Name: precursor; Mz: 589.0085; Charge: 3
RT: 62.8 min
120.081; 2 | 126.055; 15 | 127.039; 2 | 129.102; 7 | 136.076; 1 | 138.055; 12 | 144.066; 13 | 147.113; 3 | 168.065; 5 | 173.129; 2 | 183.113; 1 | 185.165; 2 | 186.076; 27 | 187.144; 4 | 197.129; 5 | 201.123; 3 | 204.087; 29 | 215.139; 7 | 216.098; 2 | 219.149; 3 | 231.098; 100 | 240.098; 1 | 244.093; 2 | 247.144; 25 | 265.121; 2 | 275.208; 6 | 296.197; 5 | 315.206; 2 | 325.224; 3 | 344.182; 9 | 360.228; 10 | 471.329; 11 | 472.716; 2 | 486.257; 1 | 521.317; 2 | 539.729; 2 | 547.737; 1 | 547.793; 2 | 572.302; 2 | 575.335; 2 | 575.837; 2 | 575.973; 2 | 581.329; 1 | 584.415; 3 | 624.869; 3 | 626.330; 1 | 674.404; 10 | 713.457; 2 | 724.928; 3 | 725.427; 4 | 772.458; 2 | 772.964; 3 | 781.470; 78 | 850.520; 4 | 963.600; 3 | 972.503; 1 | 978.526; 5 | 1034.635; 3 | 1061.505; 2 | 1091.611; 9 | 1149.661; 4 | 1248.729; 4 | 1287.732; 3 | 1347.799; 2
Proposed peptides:
  IT[Glycan:O-HexNAc1]VVDALHEIPVKK - 90%
Modified residues: O-linked sugar of composition HexNAc1 on T2
Chemical formula: C80H137N19O25
Error: +0.2 ppm
Explained intensity: 59%
Source protein: Insulin-like growth factor-binding protein 7 (IGFBP7, Q16270)
Protein positions: 263-276
Protein's organism: Homo sapiens
Observed mass: 1764.004 Da
Residues whose order the peaks leave open: P11-V12
Matched peaks: y1-H2O = 129.102; ox HexNAc fragment = 138.055; ox HexNAc fragment = 144.066; y1 = 147.113; ox HexNAc-2H2O = 168.065; int(TV-CO) = 173.129; int(TV-H2O) = 183.113; ox HexNAc-H2O = 186.076; a2 = 187.144; b2-H2O = 197.129; int(TV) = 201.123; ox HexNAc = 204.087; b2 = 215.139; y2 = 275.208; b3-H2O = 296.197; int(PVK) = 325.224; y4 = 471.329; Y0³⁺ = 521.317; y10²⁺ = 575.335; y10²⁺+i = 575.837; b6-H2O = 581.329; y5 = 584.415; y11²⁺ = 624.869; y12²⁺ = 674.404; y6 = 713.457; y13²⁺ = 724.928; y13²⁺+i = 725.427; Y0²⁺ = 781.470; y7 = 850.520; y8 = 963.600; b9 = 978.526; y9 = 1034.635; b10 = 1091.611; y10 = 1149.661; y11 = 1248.729; b12 = 1287.732; y12 = 1347.799

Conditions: Organism(s): Homo sapiens. Human N/TERT-1 keratinocytes, used to build CRISPR/Cas9-engineered organotypic skin tissues, were profiled for O-GalNAc glycoproteome. Digests were desialylated, enriched by Jacalin lectin weak affinity chromatography and fractionated at high pH before ETD/HCD analysis. Sample conditions: run type: fraction series; strain: N/TERT-1 keratinocytes; material: cells; medium: Keratinocyte Serum-free Medium; extract: Jacalin LWAC O-GalNAc glycopeptide enrichment after neuraminidase; fraction: high pH fraction 3. The digestion used trypsin. Instrument for these spectra: Orbitrap Fusion Lumos.